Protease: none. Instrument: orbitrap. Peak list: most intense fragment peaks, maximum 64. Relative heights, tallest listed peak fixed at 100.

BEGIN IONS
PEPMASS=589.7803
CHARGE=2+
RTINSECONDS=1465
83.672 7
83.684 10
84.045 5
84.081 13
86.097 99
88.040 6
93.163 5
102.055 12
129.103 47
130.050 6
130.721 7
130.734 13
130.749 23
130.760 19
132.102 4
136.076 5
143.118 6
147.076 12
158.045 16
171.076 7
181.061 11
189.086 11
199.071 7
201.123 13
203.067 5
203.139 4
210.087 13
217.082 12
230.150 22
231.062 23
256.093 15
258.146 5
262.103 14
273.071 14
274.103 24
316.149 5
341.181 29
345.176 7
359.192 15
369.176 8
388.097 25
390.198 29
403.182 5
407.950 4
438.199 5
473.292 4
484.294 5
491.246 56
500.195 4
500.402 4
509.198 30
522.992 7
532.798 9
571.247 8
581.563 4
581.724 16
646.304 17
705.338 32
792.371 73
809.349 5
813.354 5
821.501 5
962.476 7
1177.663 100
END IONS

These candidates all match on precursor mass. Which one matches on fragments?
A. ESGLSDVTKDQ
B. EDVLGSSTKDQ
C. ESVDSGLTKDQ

It is A, ESGLSDVTKDQ.

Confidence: almost certain
Peak identities:
y1 147.076
y2 262.103
y3 390.198
y4 491.246
y6 705.338
y7 792.371
y9 962.476
b2 217.082
b3 274.103
y1-NH3 130.050
b2-H2O 199.071
b3-H2O 256.093
b4-H2O 369.176
a1 102.055
a2 189.086
int(LS) 201.123
int(SD) 203.067
int(TK) 230.150
int(SGL) 258.146
int(LSD) 316.149
int(TKD) 345.176
int(SDVT) 403.182
imm(E-H2O) 84.045
imm(K-NH3) 84.081
imm(L/I) 86.097
imm(D) 88.040